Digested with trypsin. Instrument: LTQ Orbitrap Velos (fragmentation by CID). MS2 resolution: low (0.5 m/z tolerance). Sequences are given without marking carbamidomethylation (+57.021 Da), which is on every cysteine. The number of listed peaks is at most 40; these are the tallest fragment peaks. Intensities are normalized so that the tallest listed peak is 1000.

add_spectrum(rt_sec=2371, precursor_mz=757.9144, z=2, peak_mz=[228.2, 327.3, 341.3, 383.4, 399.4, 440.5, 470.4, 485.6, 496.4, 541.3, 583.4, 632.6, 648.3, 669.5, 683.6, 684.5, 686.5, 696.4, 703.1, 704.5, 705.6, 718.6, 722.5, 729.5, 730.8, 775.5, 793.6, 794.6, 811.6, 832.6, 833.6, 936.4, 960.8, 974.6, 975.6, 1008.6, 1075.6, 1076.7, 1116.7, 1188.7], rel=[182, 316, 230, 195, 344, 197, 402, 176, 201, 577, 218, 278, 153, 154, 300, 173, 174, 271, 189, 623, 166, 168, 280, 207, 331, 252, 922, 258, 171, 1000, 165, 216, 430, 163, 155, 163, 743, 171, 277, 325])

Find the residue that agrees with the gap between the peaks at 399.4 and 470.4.
The spacing of 71.0 matches alanine (A), whose residue mass is 71.0.

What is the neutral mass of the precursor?
Multiplying (m/z − 1.00728) by 2 gives a neutral mass of 1513.814 Da.

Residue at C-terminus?
Arginine [R].

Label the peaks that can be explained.
m/z 399.4: y3 +LTR(+10)
m/z 470.4: y4 +A
m/z 541.3: y5 +A
m/z 704.5: y6 +Y
m/z 775.5: y7 +A
m/z 832.6: y8 +G
m/z 960.8: y9 +Q
m/z 1075.6: y10 +D
m/z 1188.7: y11 +I
m/z 729.5: y14^2 +AVV
m/z 228.2: b3 +GAV
m/z 327.3: b4 +V
m/z 440.5: b5 +I
m/z 683.6: b7 +DQ
m/z 811.6: b9 +GA
m/z 974.6: b10 +Y
m/z 1116.7: b12 +AA
m/z 686.5: y6-H2O
m/z 722.5: b8-H2O
m/z 793.6: b9-H2O
m/z 684.5: b7 iso1
m/z 705.6: y6 iso1
m/z 794.6: b9-H2O iso1
m/z 833.6: y8 iso1
m/z 1076.7: y10 iso1

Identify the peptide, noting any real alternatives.
GAVVIDQGAYAALTR(+10) [almost certain]

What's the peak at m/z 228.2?
The peak at m/z 228.2 belongs to b3, i.e. the first 3 residues (GAV), charge 1+.